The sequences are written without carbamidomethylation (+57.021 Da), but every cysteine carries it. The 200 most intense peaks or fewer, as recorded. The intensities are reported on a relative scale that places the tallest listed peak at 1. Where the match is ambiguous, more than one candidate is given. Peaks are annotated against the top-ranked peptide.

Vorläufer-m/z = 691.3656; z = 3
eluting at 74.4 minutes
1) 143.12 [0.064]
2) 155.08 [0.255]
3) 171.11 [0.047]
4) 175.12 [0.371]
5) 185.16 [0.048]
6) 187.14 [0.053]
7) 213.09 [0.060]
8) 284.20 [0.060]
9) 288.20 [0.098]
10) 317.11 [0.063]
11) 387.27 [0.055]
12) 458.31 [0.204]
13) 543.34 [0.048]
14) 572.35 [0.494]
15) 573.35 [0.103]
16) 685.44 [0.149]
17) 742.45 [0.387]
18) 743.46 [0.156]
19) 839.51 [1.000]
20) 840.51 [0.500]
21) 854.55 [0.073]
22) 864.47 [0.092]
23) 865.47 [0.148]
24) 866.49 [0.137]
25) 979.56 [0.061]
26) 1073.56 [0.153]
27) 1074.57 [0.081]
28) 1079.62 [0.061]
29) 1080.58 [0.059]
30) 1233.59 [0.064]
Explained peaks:
y1 +R: 175.12
y2 +I: 288.20
y3 +V: 387.27
y4 +A: 458.31
y5 +N: 572.35
y6 +L: 685.44
y7 +G: 742.45
y8 +P: 839.51
b5: 543.34
b11: 1073.56
b12 +C: 1233.59
int. IG-CO: 143.12
int. PG: 155.08
int. IG: 171.11
int. IGI: 284.20
int. SGGD: 317.11
y5 isotope: 573.35
y7 isotope: 743.46
y8 isotope: 840.51
b11 isotope: 1074.57
Peptide matches: {"MKIGILTSGGDCPGLNAVIR": 0.90}
PTMs: only the fixed ones; Backbone bonds with an ion: 10 of 19; Observed mass: 2071.075 Da

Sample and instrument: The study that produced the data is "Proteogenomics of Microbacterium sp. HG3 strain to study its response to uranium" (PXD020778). The sample under study is from Microbacterium sp. Sample details: strain: HG3. Proteolysis was carried out with trypsin. The measurements were made on Q Exactive HF.